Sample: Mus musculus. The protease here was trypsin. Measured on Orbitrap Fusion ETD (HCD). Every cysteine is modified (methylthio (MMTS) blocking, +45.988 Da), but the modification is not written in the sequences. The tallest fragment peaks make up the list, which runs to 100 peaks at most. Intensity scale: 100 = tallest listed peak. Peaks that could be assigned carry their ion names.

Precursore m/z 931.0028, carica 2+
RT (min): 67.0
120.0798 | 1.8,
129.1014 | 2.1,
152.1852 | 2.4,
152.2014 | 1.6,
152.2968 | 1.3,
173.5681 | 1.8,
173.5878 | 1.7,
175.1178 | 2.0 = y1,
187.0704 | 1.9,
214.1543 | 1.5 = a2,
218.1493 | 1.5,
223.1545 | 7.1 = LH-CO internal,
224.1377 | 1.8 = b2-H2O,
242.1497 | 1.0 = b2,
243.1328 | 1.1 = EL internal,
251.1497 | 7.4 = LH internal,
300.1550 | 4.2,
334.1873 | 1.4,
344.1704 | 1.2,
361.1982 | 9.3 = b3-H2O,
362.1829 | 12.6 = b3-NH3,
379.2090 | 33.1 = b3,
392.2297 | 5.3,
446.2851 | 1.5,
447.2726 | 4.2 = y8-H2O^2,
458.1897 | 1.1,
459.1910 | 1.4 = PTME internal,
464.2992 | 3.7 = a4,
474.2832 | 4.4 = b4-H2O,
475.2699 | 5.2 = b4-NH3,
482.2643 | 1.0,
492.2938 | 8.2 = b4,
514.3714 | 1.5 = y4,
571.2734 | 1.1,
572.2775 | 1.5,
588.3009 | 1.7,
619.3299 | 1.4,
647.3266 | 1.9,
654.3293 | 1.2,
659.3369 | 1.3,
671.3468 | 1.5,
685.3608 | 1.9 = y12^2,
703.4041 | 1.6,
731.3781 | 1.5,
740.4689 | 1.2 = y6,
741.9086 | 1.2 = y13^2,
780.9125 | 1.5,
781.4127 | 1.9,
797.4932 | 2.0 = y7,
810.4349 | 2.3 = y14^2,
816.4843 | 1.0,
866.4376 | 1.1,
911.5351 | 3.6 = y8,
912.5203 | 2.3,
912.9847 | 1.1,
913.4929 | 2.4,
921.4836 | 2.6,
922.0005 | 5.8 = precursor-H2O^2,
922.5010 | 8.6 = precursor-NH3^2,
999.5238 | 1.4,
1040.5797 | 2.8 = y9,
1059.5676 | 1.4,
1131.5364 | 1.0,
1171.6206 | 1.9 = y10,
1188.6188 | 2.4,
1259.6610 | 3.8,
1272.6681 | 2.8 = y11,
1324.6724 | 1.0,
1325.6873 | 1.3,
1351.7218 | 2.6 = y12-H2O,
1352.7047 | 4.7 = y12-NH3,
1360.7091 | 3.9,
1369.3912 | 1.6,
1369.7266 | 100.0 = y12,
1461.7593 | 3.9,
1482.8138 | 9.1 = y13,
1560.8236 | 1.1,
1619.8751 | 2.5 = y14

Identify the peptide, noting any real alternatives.
QLHIPTMENGPELILR (confidence 0.99)

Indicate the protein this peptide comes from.
Branched-chain-amino-acid aminotransferase, mitochondrial (Bcat2, O35855), residues 357 to 372.

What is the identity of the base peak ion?
m/z 1369.7266 = y12; the last 12 residues (PTMENGPELILR), charge 1+.